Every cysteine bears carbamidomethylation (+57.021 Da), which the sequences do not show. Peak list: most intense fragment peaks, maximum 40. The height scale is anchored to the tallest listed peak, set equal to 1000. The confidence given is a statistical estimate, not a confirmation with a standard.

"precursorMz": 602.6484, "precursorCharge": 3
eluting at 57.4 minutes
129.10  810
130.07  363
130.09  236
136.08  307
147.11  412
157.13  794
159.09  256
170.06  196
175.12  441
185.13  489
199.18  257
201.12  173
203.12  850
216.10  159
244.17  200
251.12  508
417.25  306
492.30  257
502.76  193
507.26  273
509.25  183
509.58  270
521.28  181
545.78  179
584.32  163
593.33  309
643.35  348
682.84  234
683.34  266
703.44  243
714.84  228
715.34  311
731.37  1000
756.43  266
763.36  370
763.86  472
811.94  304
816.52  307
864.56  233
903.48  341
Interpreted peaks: {"129.10": "y1-H2O+", "147.11": "y1+", "816.52": "y7+", "159.09": "W immonium", "703.44": "y6+", "130.09": "y1-NH3+"}
Candidates, best first:
1. WESSSNAEVLIDTVKK: low

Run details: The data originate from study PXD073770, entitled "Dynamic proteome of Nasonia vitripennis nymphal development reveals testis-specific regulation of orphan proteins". organism=Nasonia vitripennis. For digestion, trypsin was used. MS/MS acquired on Q Exactive HF.